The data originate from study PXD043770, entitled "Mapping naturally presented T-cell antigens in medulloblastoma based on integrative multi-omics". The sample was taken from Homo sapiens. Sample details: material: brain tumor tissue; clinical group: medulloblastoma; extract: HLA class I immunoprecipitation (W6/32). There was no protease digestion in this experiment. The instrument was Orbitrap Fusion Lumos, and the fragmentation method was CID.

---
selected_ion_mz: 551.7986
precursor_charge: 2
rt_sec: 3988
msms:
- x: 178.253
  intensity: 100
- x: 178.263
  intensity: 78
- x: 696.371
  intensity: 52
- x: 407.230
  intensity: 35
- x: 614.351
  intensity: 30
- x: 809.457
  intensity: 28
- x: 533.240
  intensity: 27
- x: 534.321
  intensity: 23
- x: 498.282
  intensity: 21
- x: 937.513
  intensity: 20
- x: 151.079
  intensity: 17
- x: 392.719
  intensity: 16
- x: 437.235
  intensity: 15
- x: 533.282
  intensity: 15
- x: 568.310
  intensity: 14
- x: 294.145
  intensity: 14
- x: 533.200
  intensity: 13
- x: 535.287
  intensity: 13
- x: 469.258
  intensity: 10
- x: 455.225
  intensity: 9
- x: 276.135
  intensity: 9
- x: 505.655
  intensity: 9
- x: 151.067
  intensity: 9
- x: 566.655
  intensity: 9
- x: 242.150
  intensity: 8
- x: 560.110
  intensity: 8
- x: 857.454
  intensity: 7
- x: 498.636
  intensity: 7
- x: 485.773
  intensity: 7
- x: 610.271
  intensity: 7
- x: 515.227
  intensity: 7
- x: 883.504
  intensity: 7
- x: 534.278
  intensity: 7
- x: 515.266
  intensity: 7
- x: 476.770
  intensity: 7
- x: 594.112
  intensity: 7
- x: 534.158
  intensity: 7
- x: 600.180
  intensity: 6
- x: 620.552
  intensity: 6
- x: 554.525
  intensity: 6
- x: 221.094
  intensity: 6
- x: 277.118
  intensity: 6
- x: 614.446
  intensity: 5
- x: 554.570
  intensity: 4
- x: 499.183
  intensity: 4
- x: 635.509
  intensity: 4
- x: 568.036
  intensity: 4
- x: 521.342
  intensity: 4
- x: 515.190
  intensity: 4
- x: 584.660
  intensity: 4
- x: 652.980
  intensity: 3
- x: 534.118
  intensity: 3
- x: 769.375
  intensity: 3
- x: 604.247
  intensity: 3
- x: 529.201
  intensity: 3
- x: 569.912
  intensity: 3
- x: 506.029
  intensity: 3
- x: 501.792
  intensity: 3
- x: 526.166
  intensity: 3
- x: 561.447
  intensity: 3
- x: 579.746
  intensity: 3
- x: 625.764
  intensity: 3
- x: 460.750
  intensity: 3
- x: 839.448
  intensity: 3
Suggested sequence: [Gln->pyro-Glu]-QSQKLQIQF (0.99)
Formula: C50H79N13O15; Mass error: +0.7 ppm; Cleavages seen: 5 of 8; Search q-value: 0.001; Protein match: A-kinase anchor protein 9 (AKAP9, Q99996); Location: 234-242; Organism: Homo sapiens; Order not shown by the fragments: Q1-K4
Fragment matches: [(276.135, "y(2)-H2O"), (277.118, "y(2)-NH3"), (294.145, "y(2)"), (407.230, "y(3)"), (455.225, "b(4)"), (460.750, "b(8)-NH3++"), (469.258, "b(8)++"), (535.287, "y(4)"), (568.310, "b(5)"), (696.371, "b(6)"), (809.457, "b(7)"), (937.513, "b(8)")]